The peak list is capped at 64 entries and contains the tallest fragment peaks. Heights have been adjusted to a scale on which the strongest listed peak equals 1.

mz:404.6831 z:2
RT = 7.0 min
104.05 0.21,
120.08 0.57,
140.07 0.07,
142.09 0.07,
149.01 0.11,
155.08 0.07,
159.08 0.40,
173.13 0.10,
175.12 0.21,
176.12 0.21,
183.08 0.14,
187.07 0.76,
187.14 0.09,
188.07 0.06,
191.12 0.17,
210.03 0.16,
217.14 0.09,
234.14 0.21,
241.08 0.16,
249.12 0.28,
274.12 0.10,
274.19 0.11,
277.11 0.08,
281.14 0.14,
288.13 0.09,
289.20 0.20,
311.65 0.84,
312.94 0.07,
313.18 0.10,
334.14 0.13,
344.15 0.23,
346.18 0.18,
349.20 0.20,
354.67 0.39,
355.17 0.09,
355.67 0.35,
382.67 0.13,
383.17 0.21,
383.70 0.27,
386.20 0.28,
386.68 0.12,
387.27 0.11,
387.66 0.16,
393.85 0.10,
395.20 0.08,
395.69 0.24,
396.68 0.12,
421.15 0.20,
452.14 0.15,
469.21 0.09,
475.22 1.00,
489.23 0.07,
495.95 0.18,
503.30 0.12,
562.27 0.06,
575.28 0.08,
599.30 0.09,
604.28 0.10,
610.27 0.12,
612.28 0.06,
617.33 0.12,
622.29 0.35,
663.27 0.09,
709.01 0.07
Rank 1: DAFENGR, 65%
Observed mass: 807.352 Da
Fragment ions: 120.08 [imm F], 159.08 [a2], 175.12 [y1], 187.07 [b2], 311.65 [y5 2+], 334.14 [b3], 346.18 [y3], 475.22 [y4], 604.28 [y5-H2O], 622.29 [y5]

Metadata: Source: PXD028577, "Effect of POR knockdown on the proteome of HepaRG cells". The sample under study is from Homo sapiens. Digestion protease: trypsin. Instrument | 6550 iFunnel Q-TOF LC/MS.